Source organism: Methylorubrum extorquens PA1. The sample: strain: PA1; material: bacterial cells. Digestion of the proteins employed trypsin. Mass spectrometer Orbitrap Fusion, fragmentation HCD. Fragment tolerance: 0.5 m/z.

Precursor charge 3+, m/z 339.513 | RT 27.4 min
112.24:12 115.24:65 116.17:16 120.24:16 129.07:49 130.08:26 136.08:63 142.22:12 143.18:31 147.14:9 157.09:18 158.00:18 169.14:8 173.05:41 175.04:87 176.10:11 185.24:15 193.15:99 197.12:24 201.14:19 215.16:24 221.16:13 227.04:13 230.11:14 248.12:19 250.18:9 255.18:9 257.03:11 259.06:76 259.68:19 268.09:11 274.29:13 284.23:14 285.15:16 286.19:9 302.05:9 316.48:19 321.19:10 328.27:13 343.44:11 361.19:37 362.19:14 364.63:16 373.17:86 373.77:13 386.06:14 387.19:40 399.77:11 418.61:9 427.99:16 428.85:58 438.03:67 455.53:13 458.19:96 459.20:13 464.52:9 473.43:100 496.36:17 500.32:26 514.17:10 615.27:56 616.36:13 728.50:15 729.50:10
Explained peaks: a2 = 115.24, b2 = 143.18, y1-H2O = 157.09, y1 = 175.04, b4 2+ = 193.15, y2 = 361.19, y5 2+ = 373.17, y6 2+ = 438.03, y7 2+ = 473.43, b5 or y3-NH3 = 500.32
Proposed peptides:
  AAELDRWR: very strong, 99%
Modifications: none; Molecular formula: C44H69N15O13; Theoretical neutral mass: 1015.5199 Da; Backbone bonds with an ion: 6 of 7; Precursor neutral mass: 1015.517 Da